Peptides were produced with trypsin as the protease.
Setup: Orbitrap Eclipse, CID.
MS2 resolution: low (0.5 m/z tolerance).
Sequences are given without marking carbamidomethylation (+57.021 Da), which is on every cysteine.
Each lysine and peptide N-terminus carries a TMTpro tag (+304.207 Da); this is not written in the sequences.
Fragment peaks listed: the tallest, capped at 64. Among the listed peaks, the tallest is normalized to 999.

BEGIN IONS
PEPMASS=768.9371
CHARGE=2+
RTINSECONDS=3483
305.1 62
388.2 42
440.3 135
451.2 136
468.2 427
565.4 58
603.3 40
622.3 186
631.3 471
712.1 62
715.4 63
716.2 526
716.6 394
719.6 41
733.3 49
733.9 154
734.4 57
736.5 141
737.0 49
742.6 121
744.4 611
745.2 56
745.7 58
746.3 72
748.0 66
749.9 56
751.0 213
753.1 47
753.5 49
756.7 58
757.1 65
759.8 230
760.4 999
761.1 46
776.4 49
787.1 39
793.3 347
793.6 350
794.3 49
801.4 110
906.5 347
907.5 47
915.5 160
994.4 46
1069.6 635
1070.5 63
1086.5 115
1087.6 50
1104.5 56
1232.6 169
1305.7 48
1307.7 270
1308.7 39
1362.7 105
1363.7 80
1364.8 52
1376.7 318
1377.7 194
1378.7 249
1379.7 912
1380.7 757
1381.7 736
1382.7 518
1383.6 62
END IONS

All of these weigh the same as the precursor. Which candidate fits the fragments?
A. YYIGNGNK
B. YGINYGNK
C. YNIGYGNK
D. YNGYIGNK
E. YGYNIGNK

Answer: A

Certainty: near certain, 99%
Identified fragments: a(1) (440.3), y(1) (451.2), b(1) (468.2), y(2) (565.4), a(2) (603.3), y(3) (622.3), b(2) (631.3), y(4) (736.5), b(3) (744.4), b(3) isotope (745.2), p-H2O 2+ (759.8), y(5)-NH3 (776.4), y(5) (793.6), b(4) (801.4), y(6) (906.5), y(6) isotope (907.5), b(5) (915.5), y(7) (1069.6), y(7) isotope (1070.5), b(7) (1086.5), b(7) isotope (1087.6)